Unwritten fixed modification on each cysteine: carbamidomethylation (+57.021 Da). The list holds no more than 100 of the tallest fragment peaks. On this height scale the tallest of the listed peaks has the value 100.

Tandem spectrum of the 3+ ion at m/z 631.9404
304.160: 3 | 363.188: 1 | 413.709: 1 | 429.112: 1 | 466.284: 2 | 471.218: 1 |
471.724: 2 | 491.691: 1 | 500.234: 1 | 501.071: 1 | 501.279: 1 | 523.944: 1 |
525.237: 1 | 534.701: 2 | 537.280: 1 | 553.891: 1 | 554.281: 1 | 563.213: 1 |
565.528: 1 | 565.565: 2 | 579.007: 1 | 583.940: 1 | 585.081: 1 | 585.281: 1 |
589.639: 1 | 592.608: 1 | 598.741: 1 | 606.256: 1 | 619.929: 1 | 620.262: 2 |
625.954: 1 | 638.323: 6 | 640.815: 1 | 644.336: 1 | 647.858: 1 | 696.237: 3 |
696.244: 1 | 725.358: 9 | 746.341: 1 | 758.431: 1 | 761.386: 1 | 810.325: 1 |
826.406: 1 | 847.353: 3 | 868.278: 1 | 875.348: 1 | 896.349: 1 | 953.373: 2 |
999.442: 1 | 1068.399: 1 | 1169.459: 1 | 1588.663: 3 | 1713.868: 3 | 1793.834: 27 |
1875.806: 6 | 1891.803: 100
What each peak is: 363.188 y6 2+; 413.709 y7 2+; 466.284 y3; 471.218 y8 2+; 534.701 b9 2+; 638.323 y5; 696.237 b5; 725.358 y6; 826.406 y7; 847.353 y14 2+; 896.349 b7; 953.373 b8; 1068.399 b9; 1169.459 b10
Candidates:
1. SLY(+79.97)HDISGDTSGDYRK 98%
PTMs: phosphorylation on Y3; Elemental formula: C77H117N22O32P; Monoisotopic mass: 1892.7942 Da; Error: +2.7 ppm; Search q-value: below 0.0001; Source protein: Annexin A11 (ANXA11, P50995); Organism: Homo sapiens; Neutral mass: 1892.799 Da; Residues the ladder does not order: S1-L2, Y3-D5, I6-S7, G12-D13, Y14-K16

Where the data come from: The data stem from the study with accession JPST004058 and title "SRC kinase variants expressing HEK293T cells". The biological source of the sample is Homo sapiens. Experimental condition: strain: HEK293T; material: cell lysate; extract: TiO2 phosphopeptide enrichment. Digestion was done with trypsin.